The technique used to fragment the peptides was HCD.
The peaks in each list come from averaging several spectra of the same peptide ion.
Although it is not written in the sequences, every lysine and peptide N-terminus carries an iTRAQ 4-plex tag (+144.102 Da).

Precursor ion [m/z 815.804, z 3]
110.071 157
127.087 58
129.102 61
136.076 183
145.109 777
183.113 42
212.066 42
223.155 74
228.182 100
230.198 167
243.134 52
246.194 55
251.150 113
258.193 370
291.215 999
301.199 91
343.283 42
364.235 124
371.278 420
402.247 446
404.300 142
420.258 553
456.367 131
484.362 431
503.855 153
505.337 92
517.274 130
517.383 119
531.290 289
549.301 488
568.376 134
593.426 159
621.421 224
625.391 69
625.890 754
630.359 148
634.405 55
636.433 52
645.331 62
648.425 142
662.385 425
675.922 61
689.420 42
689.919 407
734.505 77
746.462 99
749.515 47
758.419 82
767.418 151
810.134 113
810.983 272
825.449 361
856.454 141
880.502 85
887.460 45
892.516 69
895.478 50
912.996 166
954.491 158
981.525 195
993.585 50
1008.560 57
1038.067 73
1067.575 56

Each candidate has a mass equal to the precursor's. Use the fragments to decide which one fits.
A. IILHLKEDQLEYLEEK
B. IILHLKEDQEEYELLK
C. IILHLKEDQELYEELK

A
Matched b and y ion counts: 23 for A, 17 for B and 20 for C.

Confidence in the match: 0.99
Fragment ions: [(110.071, "H immonium"), (136.076, "Y immonium"), (145.109, "cleaved tag"), (223.155, "internal-LH-CO"), (230.198, "a1"), (243.134, "internal-LE"), (251.150, "internal-LH"), (258.193, "b1"), (291.215, "y1"), (343.283, "a2"), (364.235, "internal-ILH"), (371.278, "b2"), (402.247, "y2-H2O"), (420.258, "y2"), (456.367, "a3"), (484.362, "b3"), (503.855, "b6 2+"), (517.274, "internal-KED"), (531.290, "y3-H2O"), (549.301, "y3"), (568.376, "b7 2+"), (593.426, "a4"), (621.421, "b4"), (625.890, "b8 2+"), (630.359, "internal-LKED"), (636.433, "internal-LHLK"), (645.331, "internal-KEDQ"), (662.385, "y4"), (689.919, "b9 2+"), (734.505, "b5"), (746.462, "b10 2+"), (810.134, "precursor-NH3 3+"), (810.983, "b11 2+"), (825.449, "y5"), (856.454, "y11 2+"), (892.516, "b12 2+"), (912.996, "y12 2+"), (954.491, "y6"), (981.525, "y13 2+"), (1038.067, "y14 2+"), (1067.575, "y7")]